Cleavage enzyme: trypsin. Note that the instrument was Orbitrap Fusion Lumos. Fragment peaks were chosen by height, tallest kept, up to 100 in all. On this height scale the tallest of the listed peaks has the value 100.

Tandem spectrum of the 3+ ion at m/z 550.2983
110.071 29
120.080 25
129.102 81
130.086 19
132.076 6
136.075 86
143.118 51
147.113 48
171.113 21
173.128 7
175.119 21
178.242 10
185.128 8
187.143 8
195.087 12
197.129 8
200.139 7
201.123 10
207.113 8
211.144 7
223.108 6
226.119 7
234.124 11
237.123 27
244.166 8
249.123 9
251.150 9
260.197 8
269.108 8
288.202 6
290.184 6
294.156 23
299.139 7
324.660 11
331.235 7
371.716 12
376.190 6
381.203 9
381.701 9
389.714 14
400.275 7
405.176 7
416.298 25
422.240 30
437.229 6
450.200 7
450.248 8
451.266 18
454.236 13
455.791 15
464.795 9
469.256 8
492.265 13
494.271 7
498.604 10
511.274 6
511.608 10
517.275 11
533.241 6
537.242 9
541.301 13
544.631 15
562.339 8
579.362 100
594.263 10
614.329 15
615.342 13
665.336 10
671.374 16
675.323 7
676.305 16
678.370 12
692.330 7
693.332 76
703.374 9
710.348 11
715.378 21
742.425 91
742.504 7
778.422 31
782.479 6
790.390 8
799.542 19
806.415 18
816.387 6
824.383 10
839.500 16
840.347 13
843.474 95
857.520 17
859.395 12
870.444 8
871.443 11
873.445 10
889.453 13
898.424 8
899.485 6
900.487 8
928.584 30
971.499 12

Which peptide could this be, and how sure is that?
VGHLDNGLTYYIRK
How sure: 99%

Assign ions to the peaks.
y4: 579.362
y6: 843.474
y5: 742.425
imm Y: 136.075
a2: 129.102
b7: 693.332
GL-CO internal: 143.118
y1: 147.113
a8: 778.422
y6²⁺: 422.240
imm H: 110.071
y3: 416.298
b3: 294.156
GL internal: 171.113
y1-NH3: 130.086
b8: 806.415
b7-NH3: 676.305
b9-H2O: 889.453
b9²⁺: 454.236
y11²⁺: 678.370
y5²⁺: 371.716
GH internal: 195.087
y13³⁺: 517.275
a7: 665.336
HL internal: 251.150
y4-NH3: 562.339
b7-H2O: 675.323
y3-NH3²⁺: 200.139
y4²⁺: 290.184